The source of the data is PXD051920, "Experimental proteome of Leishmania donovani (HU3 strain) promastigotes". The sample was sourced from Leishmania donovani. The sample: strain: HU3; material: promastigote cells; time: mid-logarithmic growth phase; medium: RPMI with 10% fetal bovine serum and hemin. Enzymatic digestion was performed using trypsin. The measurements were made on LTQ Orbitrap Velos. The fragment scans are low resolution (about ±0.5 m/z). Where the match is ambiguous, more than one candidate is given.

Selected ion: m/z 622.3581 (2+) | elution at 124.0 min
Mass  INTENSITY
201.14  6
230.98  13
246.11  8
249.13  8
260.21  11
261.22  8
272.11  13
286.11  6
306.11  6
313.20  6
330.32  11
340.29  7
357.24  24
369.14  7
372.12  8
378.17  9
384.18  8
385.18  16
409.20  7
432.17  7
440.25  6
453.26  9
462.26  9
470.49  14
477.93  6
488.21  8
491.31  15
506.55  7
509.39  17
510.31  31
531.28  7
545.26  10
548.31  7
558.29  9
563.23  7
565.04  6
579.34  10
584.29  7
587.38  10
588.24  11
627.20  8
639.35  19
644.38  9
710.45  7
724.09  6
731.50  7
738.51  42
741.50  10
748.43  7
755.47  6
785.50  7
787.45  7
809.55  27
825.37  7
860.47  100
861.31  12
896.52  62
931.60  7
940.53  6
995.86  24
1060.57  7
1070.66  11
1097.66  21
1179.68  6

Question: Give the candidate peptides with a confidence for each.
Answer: {"FTVSAVEHIIK": "99%"}

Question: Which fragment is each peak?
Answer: 896.52 y8 | 738.51 y6 | 510.31 y4 | 809.55 y7 | 1097.66 b10 | 639.35 y5 | 260.21 y2 | 330.32 b3-H2O | 587.38 b6-H2O | 488.21 b5-H2O | 249.13 b2